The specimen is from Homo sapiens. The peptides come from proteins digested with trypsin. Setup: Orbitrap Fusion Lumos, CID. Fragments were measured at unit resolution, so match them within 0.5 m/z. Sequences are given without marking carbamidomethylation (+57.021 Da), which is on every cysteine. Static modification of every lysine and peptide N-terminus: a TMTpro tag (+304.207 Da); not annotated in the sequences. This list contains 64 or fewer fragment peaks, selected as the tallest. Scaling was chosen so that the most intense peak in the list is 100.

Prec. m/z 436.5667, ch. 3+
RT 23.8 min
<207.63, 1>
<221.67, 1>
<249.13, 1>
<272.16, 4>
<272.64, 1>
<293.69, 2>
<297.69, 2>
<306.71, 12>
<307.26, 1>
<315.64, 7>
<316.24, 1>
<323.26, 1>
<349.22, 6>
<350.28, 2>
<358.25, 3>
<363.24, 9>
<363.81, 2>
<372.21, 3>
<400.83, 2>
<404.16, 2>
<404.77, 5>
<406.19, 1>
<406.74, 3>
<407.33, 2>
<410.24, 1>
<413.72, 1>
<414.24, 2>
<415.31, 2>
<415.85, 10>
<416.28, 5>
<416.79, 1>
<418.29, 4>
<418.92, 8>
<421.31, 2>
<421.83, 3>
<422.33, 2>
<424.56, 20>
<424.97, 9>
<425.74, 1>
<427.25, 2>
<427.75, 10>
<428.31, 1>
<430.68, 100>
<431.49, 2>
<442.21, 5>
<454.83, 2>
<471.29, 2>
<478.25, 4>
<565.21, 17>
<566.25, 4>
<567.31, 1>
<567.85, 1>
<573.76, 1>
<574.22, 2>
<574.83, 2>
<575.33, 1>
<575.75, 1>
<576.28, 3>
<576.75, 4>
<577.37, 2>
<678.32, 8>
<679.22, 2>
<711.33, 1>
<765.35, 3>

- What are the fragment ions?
  349.22 y3 +SSR | 478.25 y4 +E | 565.21 y5 +S | 678.32 y6 +I | 765.35 y7 +S | 442.21 b1 +H | 272.16 b2^2+ +T | 315.64 b3^2+ +S | 372.21 b4^2+ +I | 415.85 b5^2+ +S | 424.97 y8-18^2+ | 306.71 b3-18^2+ | 363.24 b4-18^2+ | 414.24 a1 | 430.68 prec-18^3+ | 350.28 y3 isotope | 566.25 y5 isotope | 679.22 y6 isotope

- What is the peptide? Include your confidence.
  HTSISESSR
Confidence: confident, 99%

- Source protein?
  Utrophin (UTRN, P46939), residues 823 to 831.

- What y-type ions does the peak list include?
  y3, y4, y5, y6 and y7.

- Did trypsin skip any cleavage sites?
  No missed cleavages.

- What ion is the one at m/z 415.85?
  Identity of m/z 415.85: b5^2+ - the first 5 residues (HTSIS), charge 2+.